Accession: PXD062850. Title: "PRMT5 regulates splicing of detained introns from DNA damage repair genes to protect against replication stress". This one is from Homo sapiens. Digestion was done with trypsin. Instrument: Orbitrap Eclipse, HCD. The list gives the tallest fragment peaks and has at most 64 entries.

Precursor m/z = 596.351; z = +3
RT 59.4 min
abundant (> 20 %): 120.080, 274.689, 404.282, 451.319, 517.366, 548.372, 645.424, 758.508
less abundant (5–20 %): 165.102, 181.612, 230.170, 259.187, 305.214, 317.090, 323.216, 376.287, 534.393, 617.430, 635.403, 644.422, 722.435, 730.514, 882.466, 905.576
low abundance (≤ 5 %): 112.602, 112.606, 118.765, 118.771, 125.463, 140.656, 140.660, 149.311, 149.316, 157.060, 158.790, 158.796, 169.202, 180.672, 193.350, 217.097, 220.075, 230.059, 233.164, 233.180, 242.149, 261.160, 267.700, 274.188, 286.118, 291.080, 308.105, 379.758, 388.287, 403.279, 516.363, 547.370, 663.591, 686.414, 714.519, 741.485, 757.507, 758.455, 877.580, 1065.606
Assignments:
451.319	y1 +K[TMTpro]
548.372	y2 +P
274.689	y2^2
635.403	y3 +S
722.435	y4 +S
882.466	y5 +C[Carbamidomethyl]
404.282	b1 +[TMTpro]-V
517.366	b2 +L
645.424	b3 +Q
758.508	b4 +L
905.576	b5 +F
1065.606	b6 +C[Carbamidomethyl]
741.485	b4-17
376.287	a1
617.430	a3
730.514	a4
877.580	a5
233.164	internal LF-28
242.149	internal LQ
261.160	internal LF
308.105	internal FC[Carbamidomethyl]
120.080	imm. F
305.214	intact tag
Sequence: [TMTpro]-VLQLFC[Carbamidomethyl]SSPK[TMTpro] 99%
PTMs: a TMTpro tag on the N-terminus, carbamidomethylation on C6 and a TMTpro tag on K10
Molecular formula: C69[13C]14H137N15[15N]4O21S
Calculated monoisotopic mass: 1786.0308 Da
Share of listed intensity explained: 77%
Bond coverage: 9 of 9
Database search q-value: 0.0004
Neutral mass: 1786.031 Da
Specificity: one end was not made by the enzyme
Order taken from the database: none